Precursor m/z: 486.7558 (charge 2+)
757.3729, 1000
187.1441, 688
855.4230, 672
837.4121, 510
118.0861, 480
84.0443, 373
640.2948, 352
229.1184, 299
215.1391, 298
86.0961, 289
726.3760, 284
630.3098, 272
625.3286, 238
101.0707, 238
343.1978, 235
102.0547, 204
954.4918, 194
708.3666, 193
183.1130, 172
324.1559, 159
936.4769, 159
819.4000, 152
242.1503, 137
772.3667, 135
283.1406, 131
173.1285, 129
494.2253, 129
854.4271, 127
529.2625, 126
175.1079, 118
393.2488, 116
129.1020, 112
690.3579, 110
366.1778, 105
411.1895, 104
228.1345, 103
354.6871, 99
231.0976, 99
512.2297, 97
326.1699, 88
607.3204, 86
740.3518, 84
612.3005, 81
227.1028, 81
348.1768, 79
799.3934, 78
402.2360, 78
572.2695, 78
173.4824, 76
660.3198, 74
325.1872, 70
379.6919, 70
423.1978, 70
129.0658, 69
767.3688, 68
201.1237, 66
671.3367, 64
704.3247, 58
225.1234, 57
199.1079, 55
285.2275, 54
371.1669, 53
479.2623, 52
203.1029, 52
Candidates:
  QLTPGQTEV 99%
Calculated monoisotopic mass: 971.4924 Da
Precursor error: +4.8 ppm
Bond coverage: 5 of 8
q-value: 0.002
Species: Homo sapiens
Precursor neutral mass: 971.497 Da
Residues the ladder does not order: Q1-L2, P4-Q6
Peak labels:
- 84.0443: E-H2O immonium
- 86.0961: L/I immonium
- 101.0707: a1
- 102.0547: E immonium
- 118.0861: y1
- 225.1234: b2-NH3
- 229.1184: y2-H2O
- 242.1503: b2
- 283.1406: internal PGQ
- 325.1872: b3-H2O
- 326.1699: b3-NH3
- 343.1978: b3
- 348.1768: y3
- 479.2623: b5-H2O
- 607.3204: b6-H2O
- 612.3005: y6-H2O
- 625.3286: b6
- 630.3098: y6
- 708.3666: b7-H2O
- 726.3760: b7
- 837.4121: b8-H2O
- 855.4230: b8

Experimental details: Source organism: Homo sapiens. The samples were not digested with a protease. Tandem mass spectra were obtained on Orbitrap Fusion.